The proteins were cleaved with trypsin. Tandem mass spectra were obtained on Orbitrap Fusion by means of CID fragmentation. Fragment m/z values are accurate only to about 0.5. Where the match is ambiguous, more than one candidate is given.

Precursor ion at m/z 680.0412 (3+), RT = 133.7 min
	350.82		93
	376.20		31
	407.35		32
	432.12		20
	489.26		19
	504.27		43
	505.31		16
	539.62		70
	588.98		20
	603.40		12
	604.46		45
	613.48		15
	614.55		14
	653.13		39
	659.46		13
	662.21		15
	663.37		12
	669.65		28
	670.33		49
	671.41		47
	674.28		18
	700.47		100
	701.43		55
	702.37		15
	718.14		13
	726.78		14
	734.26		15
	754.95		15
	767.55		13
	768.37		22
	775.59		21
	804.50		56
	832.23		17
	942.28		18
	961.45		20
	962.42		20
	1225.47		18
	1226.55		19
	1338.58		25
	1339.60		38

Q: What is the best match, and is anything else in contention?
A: SLEAEGFQVTYLPVQK[TMT6plex] (almost certain)

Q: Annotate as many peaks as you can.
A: {"700.47": "y4", "350.82": "y4^2+", "701.43": "y4 M+1", "670.33": "b12^2+", "604.46": "b11-H2O^2+", "504.27": "y2", "653.13": "y9^2+", "407.35": "y5^2+", "376.20": "y1", "1338.58": "b12", "768.37": "b14^2+", "961.45": "b9", "432.12": "b8^2+", "588.98": "y8^2+", "489.26": "y6^2+", "1225.47": "b11", "674.28": "precursor-H2O^3+", "832.23": "b15^2+", "505.31": "y2 M+1", "613.48": "b11^2+", "734.26": "b7", "754.95": "y11^2+", "726.78": "y10^2+", "718.14": "b13^2+ or y10-NH3^2+", "603.40": "y3"}